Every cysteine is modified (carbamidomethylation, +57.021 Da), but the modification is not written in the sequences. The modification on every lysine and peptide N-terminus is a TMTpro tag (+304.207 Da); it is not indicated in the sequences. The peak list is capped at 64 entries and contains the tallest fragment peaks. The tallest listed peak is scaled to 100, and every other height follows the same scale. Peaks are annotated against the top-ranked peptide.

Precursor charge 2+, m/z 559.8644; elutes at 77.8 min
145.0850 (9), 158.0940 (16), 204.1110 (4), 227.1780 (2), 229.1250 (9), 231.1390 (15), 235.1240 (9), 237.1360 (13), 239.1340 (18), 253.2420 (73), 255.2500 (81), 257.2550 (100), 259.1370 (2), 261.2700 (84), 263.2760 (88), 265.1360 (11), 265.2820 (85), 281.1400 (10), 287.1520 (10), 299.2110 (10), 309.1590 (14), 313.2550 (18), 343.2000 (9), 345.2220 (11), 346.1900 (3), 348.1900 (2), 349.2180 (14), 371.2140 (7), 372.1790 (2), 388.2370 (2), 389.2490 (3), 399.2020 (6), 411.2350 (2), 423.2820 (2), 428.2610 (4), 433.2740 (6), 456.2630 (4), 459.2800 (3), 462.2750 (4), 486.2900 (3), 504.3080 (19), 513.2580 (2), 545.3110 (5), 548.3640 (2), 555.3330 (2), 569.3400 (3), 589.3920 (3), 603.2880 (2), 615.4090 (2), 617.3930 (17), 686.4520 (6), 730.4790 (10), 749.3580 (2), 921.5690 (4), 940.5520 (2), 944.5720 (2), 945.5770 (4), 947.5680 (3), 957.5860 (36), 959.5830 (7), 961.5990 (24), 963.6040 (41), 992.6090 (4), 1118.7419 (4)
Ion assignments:
* 389.25 = y3
* 615.41 = y5
* 686.45 = y6
* 433.27 = b1
* 504.31 = b2
* 617.39 = b3
* 730.48 = b4
* 158.09 = y1-NH3
* 259.14 = y2-NH3
* 299.21 = y5-H2O(2+)
* 486.29 = b2-H2O
* 589.39 = a3
Plausible peptides:
1. QAIILTR (prob. 90%)
Mods: only the fixed ones
Formula: C44[13C]7H92N12[15N]2O13
Intensity explained: 10%
Cleavages seen: 4 of 6
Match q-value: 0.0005
Taxon: Cricetulus griseus
Observed mass: 1117.714 Da

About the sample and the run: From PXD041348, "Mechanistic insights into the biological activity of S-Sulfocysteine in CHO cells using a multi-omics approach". Species: Cricetulus griseus. Sample details: run type: fraction series; strain: CHO-K1 GS; material: cells; extract: tryptic peptides, high pH reversed-phase fraction; fraction: fraction 3. The enzyme used for digestion was trypsin. Spectra were acquired on timsTOF Pro.